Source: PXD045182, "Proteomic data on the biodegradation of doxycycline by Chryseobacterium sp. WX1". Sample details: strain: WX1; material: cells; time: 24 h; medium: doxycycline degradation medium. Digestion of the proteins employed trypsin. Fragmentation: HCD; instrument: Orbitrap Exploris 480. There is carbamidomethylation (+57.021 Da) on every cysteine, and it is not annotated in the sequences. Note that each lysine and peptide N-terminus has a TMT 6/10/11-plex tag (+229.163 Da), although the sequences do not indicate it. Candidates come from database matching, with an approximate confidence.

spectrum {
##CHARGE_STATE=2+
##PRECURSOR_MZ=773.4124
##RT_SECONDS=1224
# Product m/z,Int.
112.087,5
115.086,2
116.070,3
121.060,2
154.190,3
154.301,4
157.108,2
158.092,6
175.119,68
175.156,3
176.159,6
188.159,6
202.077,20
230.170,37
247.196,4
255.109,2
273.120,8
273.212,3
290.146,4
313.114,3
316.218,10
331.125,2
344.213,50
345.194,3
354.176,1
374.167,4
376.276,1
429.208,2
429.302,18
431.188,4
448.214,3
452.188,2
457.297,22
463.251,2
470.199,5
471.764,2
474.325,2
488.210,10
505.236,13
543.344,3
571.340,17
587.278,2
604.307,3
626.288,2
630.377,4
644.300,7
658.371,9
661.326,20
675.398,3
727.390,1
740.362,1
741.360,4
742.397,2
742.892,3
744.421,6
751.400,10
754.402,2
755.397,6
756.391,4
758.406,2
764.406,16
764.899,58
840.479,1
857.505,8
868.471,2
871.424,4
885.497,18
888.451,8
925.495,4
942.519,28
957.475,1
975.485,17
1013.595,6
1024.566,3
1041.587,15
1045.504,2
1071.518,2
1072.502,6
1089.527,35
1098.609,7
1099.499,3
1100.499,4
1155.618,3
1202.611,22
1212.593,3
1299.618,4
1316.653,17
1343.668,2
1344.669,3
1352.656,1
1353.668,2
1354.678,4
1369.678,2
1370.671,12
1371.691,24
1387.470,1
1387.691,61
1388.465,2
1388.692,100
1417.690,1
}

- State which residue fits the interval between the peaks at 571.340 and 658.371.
  For a gap of 87.031, the match is serine (S), with residue mass 87.032.

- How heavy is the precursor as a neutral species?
  It comes to 1544.810 Da, via (m/z − 1.00728) × 2.

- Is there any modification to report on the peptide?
  No, nothing to report.

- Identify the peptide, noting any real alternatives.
  1) NINSNVGIGGTDR - confident

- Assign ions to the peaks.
  * 112.087 = immonium R-NH3
* 157.108 = y1-H2O
* 158.092 = y1-NH3
* 175.119 = y1
* 230.170 = tag ion
* 273.120 = y2-NH3
* 290.146 = y2
* 316.218 = a1
* 331.125 = GGTD internal
* 344.213 = b1
* 374.167 = y3-NH3
* 429.208 = INSN internal
* 429.302 = a2
* 431.188 = y4-NH3
* 448.214 = y4
* 457.297 = b2
* 488.210 = y5-NH3
* 505.236 = y5
* 543.344 = a3
* 571.340 = b3
* 630.377 = a4
* 658.371 = b4
* 754.402 = b5-H2O
* 764.406 = prec-H2O++
* 764.899 = prec-NH3++
* 871.424 = y9-NH3
* 888.451 = y9
* 957.475 = y10-H2O
* 975.485 = y10
* 1013.595 = a8
* 1024.566 = b8-NH3
* 1041.587 = b8
* 1071.518 = y11-H2O
* 1072.502 = y11-NH3
* 1089.527 = y11
* 1098.609 = b9
* 1202.611 = y12
* 1354.678 = b12-NH3

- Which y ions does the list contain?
  y1, y2, y4, y5, y9, y10, y11 and y12.

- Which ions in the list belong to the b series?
  b1, b2, b3, b4, b8 and b9.

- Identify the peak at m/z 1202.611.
  What appears at m/z 1202.611 is y12, namely the last 12 residues (INSNVGIGGTDR), charge 1+.

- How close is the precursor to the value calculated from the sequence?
  Theoretical m/z = 773.4128, thus error = -0.5 ppm.